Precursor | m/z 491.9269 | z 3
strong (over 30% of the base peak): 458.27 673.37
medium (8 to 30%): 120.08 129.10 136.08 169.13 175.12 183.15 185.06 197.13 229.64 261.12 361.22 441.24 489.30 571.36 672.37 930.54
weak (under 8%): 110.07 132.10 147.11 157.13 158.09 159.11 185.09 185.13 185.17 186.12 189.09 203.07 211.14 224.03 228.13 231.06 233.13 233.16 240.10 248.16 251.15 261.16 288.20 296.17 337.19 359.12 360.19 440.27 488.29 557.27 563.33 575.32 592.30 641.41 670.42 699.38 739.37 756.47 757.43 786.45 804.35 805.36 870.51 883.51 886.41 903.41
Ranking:
  DDQGKPYVLPSVR - 99%
PTMs: none | Formula: C65H104N18O21 | Calculated mass: 1472.7623 Da | Precursor error: -2.4 ppm | Matched intensity: 53% | Bonds covered: 8 of 12 | Organism: Sordaria macrospora | Neutral mass: 1472.759 Da | Residues whose order the peaks leave open: G4-K5, P6-Y7, S11-V12
Ions assigned: 136.08 (immonium Y), 158.09 (y1-NH3+), 175.12 (y1+), 183.15 (int. LP-CO), 185.09 (int. PS), 186.12 (int. GK), 203.07 (a2+), 211.14 (int. LP), 229.64 (y4++), 231.06 (b2+), 233.13 (int. PY-CO), 261.12 (int. PY), 359.12 (b3+), 360.19 (int. PYV), 361.22 (y3+), 440.27 (y4-H2O+), 441.24 (y4-NH3+), 458.27 (y4+), 557.27 (b10++), 571.36 (y5+), 670.42 (y6+), 804.35 (b7+), 903.41 (b8+), 930.54 (y8+)

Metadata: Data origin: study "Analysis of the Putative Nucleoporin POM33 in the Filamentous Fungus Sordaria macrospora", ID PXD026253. Sample from Sordaria macrospora. Recorded for this sample: material: mycelium; medium: biomalt maize medium (BMM), liquid; time: 3 days growth; extract: anti-TagRFP-T pulldown, in-gel tryptic digest. The proteins were cleaved with trypsin. The peptides were measured on Q Exactive HF. Fragment m/z values are singly charged equivalents where a charge could be assigned, and as recorded otherwise.